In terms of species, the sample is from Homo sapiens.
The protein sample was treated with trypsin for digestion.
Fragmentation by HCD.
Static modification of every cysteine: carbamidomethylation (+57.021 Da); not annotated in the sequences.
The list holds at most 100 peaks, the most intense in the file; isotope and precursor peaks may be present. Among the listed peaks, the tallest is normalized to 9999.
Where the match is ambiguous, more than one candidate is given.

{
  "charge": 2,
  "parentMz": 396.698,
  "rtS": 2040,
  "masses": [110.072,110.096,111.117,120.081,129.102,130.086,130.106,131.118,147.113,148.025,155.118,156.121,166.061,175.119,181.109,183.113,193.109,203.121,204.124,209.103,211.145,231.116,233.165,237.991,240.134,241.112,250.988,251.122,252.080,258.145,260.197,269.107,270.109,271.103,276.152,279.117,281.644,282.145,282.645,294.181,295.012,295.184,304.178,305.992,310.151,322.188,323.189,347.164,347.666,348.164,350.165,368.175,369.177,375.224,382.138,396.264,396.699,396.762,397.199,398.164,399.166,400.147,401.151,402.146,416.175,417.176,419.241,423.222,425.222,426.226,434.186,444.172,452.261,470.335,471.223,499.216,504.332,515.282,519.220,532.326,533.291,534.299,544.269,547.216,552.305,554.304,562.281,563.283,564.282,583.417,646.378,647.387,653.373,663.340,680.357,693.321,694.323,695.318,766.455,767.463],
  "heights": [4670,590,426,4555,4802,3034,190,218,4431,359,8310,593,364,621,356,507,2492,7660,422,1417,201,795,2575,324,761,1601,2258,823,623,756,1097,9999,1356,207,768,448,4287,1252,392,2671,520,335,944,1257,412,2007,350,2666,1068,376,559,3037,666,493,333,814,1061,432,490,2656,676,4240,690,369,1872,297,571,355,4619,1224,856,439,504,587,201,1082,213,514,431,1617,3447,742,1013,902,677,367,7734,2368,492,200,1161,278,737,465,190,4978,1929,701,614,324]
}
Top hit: VMHMFK
Est. probability: 95%
Mods: none
Chemical formula: C36H57N9O7S2
Calculated monoisotopic mass: 791.3822 Da
Intensity explained: 65%
Bond coverage: 5 of 5
Protein match: Unconventional myosin-XVIIIa (MYO18A, Q92614)
Residues whose order the peaks leave open: none
Ion assignments: immonium H = 110.072, immonium F = 120.081, y1-H2O+ = 129.102, y1-NH3+ = 130.086, y1-H2O+ iso1 = 130.106, y1+ = 147.113, a2+ = 203.121, a2+ iso1 = 204.124, b2+ = 231.116, MH-CO internal = 241.112, MF-CO internal = 251.122, MH internal = 269.107, MH internal iso1 = 270.109, MF internal = 279.117, y4++ = 281.644, y4++ iso1 = 282.145, y4++ iso2 = 282.645, y2+ = 294.181, y2+ iso1 = 295.184, y5++ = 347.164, y5++ iso1 = 347.666, y5++ iso2 = 348.164, b3-H2O+ = 350.165, b3+ = 368.175, b3+ iso1 = 369.177, prec++ = 396.699, prec++ iso1 = 397.199, MHM internal = 400.147, MHM internal iso1 = 401.151, HMF internal = 416.175, HMF internal iso1 = 417.176, y3+ = 425.222, y3+ iso1 = 426.226, a4+ = 471.223, b4+ = 499.216, y4-H2O+ = 544.269, MHMF internal = 547.216, y4+ = 562.281, y4+ iso1 = 563.283, y4+ iso2 = 564.282, y5+ = 693.321, y5+ iso1 = 694.323